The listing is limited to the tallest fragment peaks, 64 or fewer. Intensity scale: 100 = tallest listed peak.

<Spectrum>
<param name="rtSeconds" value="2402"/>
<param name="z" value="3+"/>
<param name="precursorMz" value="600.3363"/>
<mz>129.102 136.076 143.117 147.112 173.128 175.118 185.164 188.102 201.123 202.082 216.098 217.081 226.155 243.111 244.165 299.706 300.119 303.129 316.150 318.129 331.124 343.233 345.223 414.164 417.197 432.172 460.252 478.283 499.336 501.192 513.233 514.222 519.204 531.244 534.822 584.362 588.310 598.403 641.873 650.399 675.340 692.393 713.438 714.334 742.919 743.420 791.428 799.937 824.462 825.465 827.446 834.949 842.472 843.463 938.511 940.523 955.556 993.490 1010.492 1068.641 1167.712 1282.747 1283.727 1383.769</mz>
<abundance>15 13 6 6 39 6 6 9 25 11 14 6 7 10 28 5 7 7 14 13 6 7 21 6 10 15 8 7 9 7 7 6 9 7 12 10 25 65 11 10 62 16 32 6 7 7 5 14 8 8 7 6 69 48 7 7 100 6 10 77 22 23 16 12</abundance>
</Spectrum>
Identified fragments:
y1 +K: 147.11
y2 +P: 244.17
y3 +V: 343.23
y4 +R: 499.34
y5 +V: 598.40
y5²⁺: 299.71
y6 +D: 713.44
y7 +E: 842.47
y8 +L: 955.56
y8²⁺: 478.28
y9 +I: 1068.64
y9²⁺: 534.82
y10 +V: 1167.71
y10²⁺: 584.36
y11 +D: 1282.75
y11²⁺: 641.87
y12 +T: 1383.77
y12²⁺: 692.39
y13²⁺ +T: 742.92
y14²⁺ +N: 799.94
y15²⁺ +S: 843.46
b2 +LS: 201.12
y1-H2O: 129.10
y2-H2O: 226.16
y7-H2O: 824.46
y14-NH3²⁺: 791.43
y15-NH3²⁺: 834.95
b7-NH3: 714.33
a2: 173.13
internal NT-CO: 188.10
internal SN: 202.08
internal NT: 216.10
internal TD: 217.08
internal TTD-H2O: 300.12
internal SNT: 303.13
internal TDV: 316.15
internal TTD: 318.13
internal TTDV: 417.20
internal NTTD: 432.17
y13²⁺ isotope: 743.42
y7-H2O isotope: 825.47
Top hit: LSNTTDVILEDVRVPK
Assignment confidence: high, 99%
Mods: none
Molecular formula: C78H135N21O27
Mass error: +1.9 ppm
Matched intensity: 76%
Bonds covered: 15 of 15
Species: Pseudoramibacter alactolyticus
Measured neutral mass: 1797.987 Da
Order not shown by the fragments: none

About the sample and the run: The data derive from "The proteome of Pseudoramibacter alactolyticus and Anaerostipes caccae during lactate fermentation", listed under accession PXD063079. Species listed for the study: Anaerostipes caccae and Pseudoramibacter alactolyticus. Sample conditions: material: cells; time: mid-exponential phase. Protease for the digest: trypsin. The peptide ions were fragmented by HCD; the mass spectrometer was Q Exactive.